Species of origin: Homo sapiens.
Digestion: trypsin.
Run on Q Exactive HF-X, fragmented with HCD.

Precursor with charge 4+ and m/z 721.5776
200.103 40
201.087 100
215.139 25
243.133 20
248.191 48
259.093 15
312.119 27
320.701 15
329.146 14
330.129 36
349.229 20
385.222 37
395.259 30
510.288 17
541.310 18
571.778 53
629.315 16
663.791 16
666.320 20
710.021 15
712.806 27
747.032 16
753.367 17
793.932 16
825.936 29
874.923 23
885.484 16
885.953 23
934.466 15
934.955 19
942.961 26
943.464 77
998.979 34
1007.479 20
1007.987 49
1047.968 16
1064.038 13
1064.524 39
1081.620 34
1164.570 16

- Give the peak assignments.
  - y2 +PK(+4), 248.19
- y3 +F, 395.26
- y4 +D, 510.29
- y6 +QD, 753.37
- y7 +K(+4), 885.48
- y9 +PV, 1081.62
- y9(2+), 541.31
- y13(2+), 793.93
- y15(2+) +S(ph)D, 934.96
- b3 +GAA, 200.10
- b4 +E, 329.15
- y15-H3PO4(2+), 885.95
- y16-H3PO4(2+), 943.46
- y17-H3PO4(2+), 1007.99
- y17-H2O(2+), 1047.97
- y18-H3PO4(2+), 1064.52
- y20-H3PO4(2+), 1164.57
- internal-AE, 201.09
- internal-EL-CO, 215.14
- internal-EL, 243.13
- internal-EE, 259.09
- internal-AEE-H2O, 312.12
- internal-AEE, 330.13

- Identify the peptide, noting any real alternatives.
  GAAEEAELEDS(ph)DDEEK(+4)PVK(+4)QDDFPK(+4)
Reliability: very strong

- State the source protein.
  Tuftelin-interacting protein 11 (TFIP11, Q9UBB9), residues 88 to 112.

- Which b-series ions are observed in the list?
  b3 and b4.

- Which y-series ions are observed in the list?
  y2, y3, y4, y6, y7, y9, y13 and y15.